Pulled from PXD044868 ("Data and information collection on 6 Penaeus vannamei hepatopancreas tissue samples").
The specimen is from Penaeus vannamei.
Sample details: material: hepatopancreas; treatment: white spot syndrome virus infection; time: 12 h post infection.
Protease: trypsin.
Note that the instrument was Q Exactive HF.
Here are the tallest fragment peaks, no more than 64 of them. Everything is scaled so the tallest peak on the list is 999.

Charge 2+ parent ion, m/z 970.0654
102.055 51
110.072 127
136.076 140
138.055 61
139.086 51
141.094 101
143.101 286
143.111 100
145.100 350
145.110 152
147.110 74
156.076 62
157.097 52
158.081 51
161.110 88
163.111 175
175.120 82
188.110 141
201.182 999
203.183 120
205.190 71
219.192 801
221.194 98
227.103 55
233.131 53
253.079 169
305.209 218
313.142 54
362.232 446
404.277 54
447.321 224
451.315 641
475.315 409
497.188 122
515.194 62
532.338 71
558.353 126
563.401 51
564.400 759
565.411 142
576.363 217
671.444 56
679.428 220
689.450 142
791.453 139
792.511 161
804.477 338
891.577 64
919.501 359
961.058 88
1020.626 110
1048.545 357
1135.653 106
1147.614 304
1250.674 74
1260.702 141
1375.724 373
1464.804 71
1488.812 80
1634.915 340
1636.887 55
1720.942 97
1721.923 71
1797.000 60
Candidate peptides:
  (itraq8)-GLTLDDEVIDLK(itraq8)	firm, 99%
Modifications: an iTRAQ 8-plex tag on the N-terminus and an iTRAQ 8-plex tag on K12; Formula: C72[13C]14H147N19[15N]2O28; Backbone bonds with an ion: 11 of 11; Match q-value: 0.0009; Protein's organism: Penaeus vannamei; Measured neutral mass: 1938.116 Da; Residues whose order the peaks leave open: none
Annotated peaks:
102.055 51 immonium E
110.072 127 ?
136.076 140 ?
138.055 61 ?
139.086 51 ?
141.094 101 ?
143.101 286 ?
143.111 100 ?
145.100 350 ?
145.110 152 ?
147.110 74 ?
156.076 62 ?
157.097 52 ?
158.081 51 ?
161.110 88 ?
163.111 175 ?
175.120 82 ?
188.110 141 ?
201.182 999 ?
203.183 120 ?
205.190 71 ?
219.192 801 ?
221.194 98 ?
227.103 55 ?
233.131 53 ?
253.079 169 ?
305.209 218 ?
313.142 54 ?
362.232 446 b(1)
404.277 54 ?
447.321 224 a(2)
451.315 641 y(1)
475.315 409 b(2)
497.188 122 ?
515.194 62 ?
532.338 71 ?
558.353 126 b(3)-18
563.401 51 ?
564.400 759 y(2)
565.411 142 ?
576.363 217 b(3)
671.444 56 b(4)-18
679.428 220 y(3)
689.450 142 b(4)
791.453 139 ?
792.511 161 y(4)
804.477 338 b(5)
891.577 64 y(5)
919.501 359 b(6)
961.058 88 precursor-18^2
1020.626 110 y(6)
1048.545 357 b(7)
1135.653 106 y(7)
1147.614 304 b(8)
1250.674 74 y(8)
1260.702 141 b(9)
1375.724 373 b(10)
1464.804 71 y(10)
1488.812 80 b(11)
1634.915 340 ?
1636.887 55 ?
1720.942 97 ?
1721.923 71 ?
1797.000 60 ?